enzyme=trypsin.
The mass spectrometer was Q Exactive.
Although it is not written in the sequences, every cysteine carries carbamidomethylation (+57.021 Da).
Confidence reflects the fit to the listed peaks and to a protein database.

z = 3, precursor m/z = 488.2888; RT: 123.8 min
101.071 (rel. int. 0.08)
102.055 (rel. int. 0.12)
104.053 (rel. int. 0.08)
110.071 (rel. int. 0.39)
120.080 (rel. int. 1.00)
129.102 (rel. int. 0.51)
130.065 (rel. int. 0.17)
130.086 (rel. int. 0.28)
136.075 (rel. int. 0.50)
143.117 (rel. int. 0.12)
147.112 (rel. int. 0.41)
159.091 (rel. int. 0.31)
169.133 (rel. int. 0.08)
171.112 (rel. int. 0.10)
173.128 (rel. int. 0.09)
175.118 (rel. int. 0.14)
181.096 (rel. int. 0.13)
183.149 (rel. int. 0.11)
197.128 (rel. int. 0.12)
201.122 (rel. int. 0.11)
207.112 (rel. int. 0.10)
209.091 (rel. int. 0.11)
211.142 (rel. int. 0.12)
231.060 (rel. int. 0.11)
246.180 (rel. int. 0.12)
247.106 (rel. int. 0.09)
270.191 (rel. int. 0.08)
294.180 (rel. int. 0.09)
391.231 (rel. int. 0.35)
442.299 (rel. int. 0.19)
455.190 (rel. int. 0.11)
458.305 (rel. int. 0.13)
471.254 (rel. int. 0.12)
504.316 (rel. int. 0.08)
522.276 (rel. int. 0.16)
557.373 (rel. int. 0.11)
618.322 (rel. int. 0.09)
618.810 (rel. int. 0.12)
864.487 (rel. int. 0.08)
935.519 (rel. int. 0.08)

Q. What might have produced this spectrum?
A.
- LRHDWSILPVVK | 99%

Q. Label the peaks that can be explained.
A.
147.11: y1
246.18: y2
173.13: y3(2+)
442.30: y4
270.19: b2
522.28: b4
129.10: y1-H2O
130.09: y1-NH3
110.07: imm(H)
159.09: imm(W)

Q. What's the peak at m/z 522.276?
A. Peak at m/z 522.276, assigned b4: the first 4 residues (LRHD), charge 1+.